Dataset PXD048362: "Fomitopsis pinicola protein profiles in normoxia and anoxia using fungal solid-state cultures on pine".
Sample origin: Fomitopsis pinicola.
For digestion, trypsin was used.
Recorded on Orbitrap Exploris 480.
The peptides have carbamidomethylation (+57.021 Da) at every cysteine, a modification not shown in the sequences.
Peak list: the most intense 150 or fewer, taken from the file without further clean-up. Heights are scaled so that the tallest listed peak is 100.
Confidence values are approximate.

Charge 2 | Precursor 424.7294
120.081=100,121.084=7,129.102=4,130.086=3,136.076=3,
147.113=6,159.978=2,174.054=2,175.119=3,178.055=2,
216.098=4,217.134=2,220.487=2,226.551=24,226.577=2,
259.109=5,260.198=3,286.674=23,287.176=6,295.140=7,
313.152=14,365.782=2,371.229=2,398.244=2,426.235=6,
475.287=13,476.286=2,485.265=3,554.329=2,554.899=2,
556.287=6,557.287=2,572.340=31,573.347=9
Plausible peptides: {"(+42.01)-SFPSQIK": "99%"}
Mods: acetylation on the N-terminus | Precursor error: +0.3 ppm | Bond coverage: 4 of 6 | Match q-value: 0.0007 | From protein: Probable quinone oxidoreductase (DAEQUDRAFT_744732, A0A165RAK2) | Observed mass: 847.444 Da
Marked peaks:
y1	147.113
y2	260.198
y4	475.287
y5	572.340
y5(2+)	286.674
y1-H2O	129.102
y1-NH3	130.086
y3-NH3	371.229
y5-H2O	554.329
b2-H2O	259.109
int(SQ)	216.098
int(PSQ-H2O)	295.140
int(PSQ)	313.152
int(PSQI)	426.235
F immonium	120.081
F immonium M+1	121.084
y5(2+) M+1	287.176
y4 M+1	476.286
y5 M+1	573.347